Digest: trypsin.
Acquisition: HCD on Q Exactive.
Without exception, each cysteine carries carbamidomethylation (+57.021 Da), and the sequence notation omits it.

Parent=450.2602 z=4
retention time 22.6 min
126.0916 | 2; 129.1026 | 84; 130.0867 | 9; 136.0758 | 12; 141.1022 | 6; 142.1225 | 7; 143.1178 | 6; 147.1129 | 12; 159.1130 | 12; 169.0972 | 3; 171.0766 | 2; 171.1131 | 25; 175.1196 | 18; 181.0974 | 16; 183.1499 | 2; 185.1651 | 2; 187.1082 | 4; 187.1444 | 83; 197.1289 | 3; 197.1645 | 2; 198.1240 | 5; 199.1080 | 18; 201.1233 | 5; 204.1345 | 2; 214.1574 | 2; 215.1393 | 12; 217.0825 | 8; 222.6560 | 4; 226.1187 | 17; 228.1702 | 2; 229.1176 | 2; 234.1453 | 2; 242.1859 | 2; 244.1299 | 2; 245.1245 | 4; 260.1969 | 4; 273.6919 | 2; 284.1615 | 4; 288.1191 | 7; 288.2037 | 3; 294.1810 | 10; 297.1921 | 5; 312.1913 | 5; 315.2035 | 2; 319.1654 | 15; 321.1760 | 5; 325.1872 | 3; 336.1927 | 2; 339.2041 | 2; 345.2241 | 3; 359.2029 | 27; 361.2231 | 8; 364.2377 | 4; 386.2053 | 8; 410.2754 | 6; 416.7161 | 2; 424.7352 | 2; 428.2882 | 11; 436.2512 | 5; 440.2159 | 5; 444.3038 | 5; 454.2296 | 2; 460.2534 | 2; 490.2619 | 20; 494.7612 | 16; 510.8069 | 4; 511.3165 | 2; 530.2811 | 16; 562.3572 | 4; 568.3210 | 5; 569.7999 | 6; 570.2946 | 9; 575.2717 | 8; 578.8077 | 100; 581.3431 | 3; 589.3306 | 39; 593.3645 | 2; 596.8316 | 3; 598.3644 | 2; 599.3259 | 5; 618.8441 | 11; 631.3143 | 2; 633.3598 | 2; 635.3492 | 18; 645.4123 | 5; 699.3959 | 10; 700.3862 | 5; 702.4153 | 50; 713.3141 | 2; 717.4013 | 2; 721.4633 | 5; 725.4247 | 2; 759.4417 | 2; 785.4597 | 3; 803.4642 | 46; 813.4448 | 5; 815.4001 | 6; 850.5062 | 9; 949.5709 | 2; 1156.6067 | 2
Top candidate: TLSVKIPAGVDTGDRIR
Match confidence: near certain, 99%
PTMs: none | Share of listed intensity explained: 47% | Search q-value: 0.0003 | Neutral mass: 1797.012 Da | Order not shown by the fragments: T1-L2, S3-V4, G9-V10, T12-D14
Ion assignments: internal PA-CO 141.1022, internal SV-CO 159.1130, internal PA 169.0972, y1 175.1196, internal SV 187.1082, a2 187.1444, b2-H2O 197.1289, internal LS 201.1233, b2 215.1393, internal DT 217.0825, y3++ 222.6560, internal PAG 226.1187, internal VK 228.1702, internal KI 242.1859, b3-H2O 284.1615, y2 288.2037, internal SVK-H2O 297.1921, internal SVK 315.2035, internal PAGV 325.1872, internal IPAG 339.2041, y6++ 359.2029, y11+++ 386.2053, internal KIPA 410.2754, y7++ 416.7161, internal LSVK 428.2882, internal PAGVD 440.2159, y3 444.3038, y9++ 494.7612, y10++ 530.2811, y11-H2O++ 569.7999, y11-NH3++ 570.2946, y11++ 578.8077, y5-NH3 599.3259, y12++ 635.3492, y13++ 699.3959, y6 717.4013, b7-H2O 721.4633, y7-NH3 815.4001, b9-NH3 850.5062, b10-NH3 949.5709, y11 1156.6067